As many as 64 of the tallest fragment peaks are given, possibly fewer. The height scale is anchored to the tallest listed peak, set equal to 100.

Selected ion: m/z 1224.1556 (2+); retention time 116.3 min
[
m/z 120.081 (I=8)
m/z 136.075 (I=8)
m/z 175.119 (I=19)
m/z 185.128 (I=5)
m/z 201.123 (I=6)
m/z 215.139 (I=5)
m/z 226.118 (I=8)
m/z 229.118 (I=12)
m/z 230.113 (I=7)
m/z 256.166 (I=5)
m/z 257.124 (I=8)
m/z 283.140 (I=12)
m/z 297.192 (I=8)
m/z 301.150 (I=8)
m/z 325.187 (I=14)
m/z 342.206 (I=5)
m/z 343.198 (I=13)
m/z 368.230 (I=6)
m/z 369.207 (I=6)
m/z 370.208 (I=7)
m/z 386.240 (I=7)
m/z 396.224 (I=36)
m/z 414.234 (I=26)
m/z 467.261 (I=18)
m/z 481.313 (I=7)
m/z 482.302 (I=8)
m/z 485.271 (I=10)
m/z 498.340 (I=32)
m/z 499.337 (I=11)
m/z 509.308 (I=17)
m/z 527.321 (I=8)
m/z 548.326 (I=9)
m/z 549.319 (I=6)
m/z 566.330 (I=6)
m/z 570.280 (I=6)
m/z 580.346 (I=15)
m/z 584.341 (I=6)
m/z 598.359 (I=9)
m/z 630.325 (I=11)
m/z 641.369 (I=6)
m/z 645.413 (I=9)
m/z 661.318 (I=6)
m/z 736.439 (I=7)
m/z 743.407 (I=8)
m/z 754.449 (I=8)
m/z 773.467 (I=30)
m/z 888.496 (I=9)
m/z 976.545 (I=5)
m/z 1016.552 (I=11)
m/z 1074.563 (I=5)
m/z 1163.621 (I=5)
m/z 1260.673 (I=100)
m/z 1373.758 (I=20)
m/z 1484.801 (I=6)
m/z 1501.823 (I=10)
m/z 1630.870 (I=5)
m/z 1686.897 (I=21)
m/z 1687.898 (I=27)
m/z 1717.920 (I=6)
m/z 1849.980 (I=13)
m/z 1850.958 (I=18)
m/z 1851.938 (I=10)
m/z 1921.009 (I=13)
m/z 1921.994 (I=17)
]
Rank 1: AGTIAIAYGQQLPFGADQFPLLR
Estimated confidence: 0.99
Alternative assignments: none
Modified residues: none
Molecular formula: C114H175N29O31
Monoisotopic mass: 2446.3009 Da
Precursor mass error: -1.7 ppm
Matched intensity: 69%
Cleavages seen: 16 of 22
Taxon: Tenebrio molitor
Observed mass: 2446.297 Da
Fragment assignments: 120.081 immonium F, 136.075 immonium Y, 175.119 y1+, 185.128 internal IA, 215.139 internal TI, 230.113 b3+, 256.166 internal AIA, 257.124 internal QQ, 325.187 b4-H2O+, 343.198 b4+, 370.208 internal QQL, 386.240 a5+, 396.224 b5-H2O+, 414.234 b5+, 467.261 internal QQLP, 481.313 y4-NH3+, 498.340 y4+, 509.308 b6-H2O+, 527.321 b6+, 580.346 b7-H2O+, 598.359 b7+, 645.413 y5+, 743.407 b8-H2O+, 773.467 y6+, 888.496 y7+, 1016.552 y9+, 1074.563 b11+, 1163.621 y10+, 1260.673 y11+, 1373.758 y12+, 1484.801 y13-NH3+, 1501.823 y13+, 1686.897 y15+, 1687.898 y15+ 13C, 1921.009 y17+

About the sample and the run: The sample under study is from Tenebrio molitor. Gonad proteins digested to peptides; EASY-nLC 1200 with C18 trap and 15 cm analytical column, 120-min gradient, Q Exactive HF, data-dependent acquisition. Experimental condition: material: ovary; time: 1 days post-eclosion. The proteins underwent trypsin digestion. Instrument: Q Exactive HF (fragmentation by HCD).